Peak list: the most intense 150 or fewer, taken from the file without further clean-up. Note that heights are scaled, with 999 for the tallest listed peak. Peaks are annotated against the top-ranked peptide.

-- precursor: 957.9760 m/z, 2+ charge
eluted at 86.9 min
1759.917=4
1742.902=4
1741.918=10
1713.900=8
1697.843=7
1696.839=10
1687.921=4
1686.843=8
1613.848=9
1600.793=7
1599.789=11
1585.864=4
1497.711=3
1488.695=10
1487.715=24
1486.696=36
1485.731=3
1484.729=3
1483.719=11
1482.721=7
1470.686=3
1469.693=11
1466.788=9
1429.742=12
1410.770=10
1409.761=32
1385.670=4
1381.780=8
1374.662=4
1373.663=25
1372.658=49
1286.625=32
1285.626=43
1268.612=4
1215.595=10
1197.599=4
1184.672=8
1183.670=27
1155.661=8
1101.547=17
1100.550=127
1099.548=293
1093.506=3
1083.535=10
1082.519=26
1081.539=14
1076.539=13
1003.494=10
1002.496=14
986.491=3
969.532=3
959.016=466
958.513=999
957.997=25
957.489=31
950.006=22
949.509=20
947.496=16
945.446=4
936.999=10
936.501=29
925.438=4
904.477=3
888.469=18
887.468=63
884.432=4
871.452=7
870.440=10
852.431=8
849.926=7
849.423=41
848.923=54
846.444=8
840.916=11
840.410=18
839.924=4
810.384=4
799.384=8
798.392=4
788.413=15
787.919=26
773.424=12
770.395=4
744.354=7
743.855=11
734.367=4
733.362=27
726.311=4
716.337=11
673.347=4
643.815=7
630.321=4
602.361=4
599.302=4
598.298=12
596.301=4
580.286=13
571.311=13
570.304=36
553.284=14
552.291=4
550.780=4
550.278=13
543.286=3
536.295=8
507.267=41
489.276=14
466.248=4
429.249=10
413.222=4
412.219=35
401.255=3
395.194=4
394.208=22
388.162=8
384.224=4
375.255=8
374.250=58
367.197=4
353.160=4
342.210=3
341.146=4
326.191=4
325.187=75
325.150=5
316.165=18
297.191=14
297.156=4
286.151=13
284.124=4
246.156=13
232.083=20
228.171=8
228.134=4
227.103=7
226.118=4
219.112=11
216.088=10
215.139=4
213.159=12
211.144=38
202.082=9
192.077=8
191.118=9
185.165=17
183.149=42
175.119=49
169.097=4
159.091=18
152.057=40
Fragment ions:
175.119 → y1
246.156 → y2
374.250 → y3
489.276 → y4
602.361 → y5
773.424 → y7
887.468 → y8
1002.496 → y9
1099.548 → y10
550.278 → y10^2
1285.626 → y11
1372.658 → y12
1486.696 → y13
743.855 → y13^2
1599.789 → y14
1696.839 → y15
848.923 → y15^2
219.112 → b2
316.165 → b3
429.249 → b4
630.321 → b6
870.440 → y8-17
1081.539 → y10-18
1082.519 → y10-17
839.924 → y15-18^2
840.410 → y15-17^2
798.392 → b7-18
799.384 → b7-17
191.118 → a2
401.255 → a4
169.097 → internal-AP
183.149 → internal-PL-28
202.082 → internal-NS
211.144 → internal-PL
228.134 → internal-LN
325.187 → internal-PLN
388.162 → internal-NSW
412.219 → internal-PLNS
598.298 → internal-PLNSW
159.091 → imm. W
326.191 → internal-PLN M+1
375.255 → y3 M+1
413.222 → internal-PLNS M+1
550.780 → y10^2 M+1
599.302 → internal-PLNSW M+1
744.354 → y13^2 M+1
840.916 → y15-17^2 M+1
849.423 → y15^2 M+1
849.926 → y15^2 M+2
888.469 → y8 M+1
1003.494 → y9 M+1
1100.550 → y10 M+1
1101.547 → y10 M+2
1286.625 → y11 M+1
1373.663 → y12 M+1
1374.662 → y12 M+2
1600.793 → y14 M+1
1697.843 → y15 M+1
What it could be: {"FAPLNSWPDNGNLDKAR": 0.99}
Precursor mass error: -0.5 ppm; Intensity explained: 38%; Cleavages seen: 14 of 16; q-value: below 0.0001; Protein: Catalase-peroxidase (katG, Q5LLG6); Organism: Ruegeria pomeroyi; Observed mass: 1913.937 Da; Residues whose order the peaks leave open: F1-A2, G11-N12

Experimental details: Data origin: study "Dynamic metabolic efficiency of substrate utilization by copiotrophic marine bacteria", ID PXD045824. The study covers Alteromonas macleodii and Ruegeria pomeroyi DSS-3. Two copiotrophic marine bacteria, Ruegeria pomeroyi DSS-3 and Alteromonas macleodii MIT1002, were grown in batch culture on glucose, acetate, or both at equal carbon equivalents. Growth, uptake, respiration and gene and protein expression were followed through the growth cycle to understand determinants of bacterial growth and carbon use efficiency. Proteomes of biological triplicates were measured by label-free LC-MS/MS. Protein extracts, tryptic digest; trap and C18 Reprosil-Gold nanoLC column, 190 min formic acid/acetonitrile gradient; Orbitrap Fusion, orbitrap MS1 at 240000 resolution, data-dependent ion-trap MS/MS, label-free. Conditions of this sample: strain: DSS-3; material: cells; medium: glucose + acetate. Cleaved with trypsin. Spectra were acquired on Orbitrap Fusion.